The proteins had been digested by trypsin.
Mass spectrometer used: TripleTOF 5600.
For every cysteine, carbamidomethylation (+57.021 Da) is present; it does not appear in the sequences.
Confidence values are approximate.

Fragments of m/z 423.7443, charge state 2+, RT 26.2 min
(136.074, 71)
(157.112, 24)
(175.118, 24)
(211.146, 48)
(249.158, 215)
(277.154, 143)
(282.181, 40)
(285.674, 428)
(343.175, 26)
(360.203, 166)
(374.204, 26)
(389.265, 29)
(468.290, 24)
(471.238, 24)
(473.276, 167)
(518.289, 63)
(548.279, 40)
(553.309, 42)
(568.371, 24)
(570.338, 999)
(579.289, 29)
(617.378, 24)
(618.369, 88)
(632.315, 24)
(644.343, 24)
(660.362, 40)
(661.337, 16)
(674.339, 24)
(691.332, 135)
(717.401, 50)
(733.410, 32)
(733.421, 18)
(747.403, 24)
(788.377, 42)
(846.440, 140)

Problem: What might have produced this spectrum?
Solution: LYPIANR (firm, 99%)

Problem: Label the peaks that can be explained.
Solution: 570.338 (y5), 285.674 (y5(2+)), 249.158 (a2), 473.276 (y4), 360.203 (y3), 277.154 (b2), 136.074 (immonium Y), 211.146 (int. PI), 553.309 (y5-17), 282.181 (int. PIA), 733.410 (y6), 343.175 (y3-17), 374.204 (b3), 175.118 (y1)

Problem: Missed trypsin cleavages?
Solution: None.

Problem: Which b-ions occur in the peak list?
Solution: b2 and b3.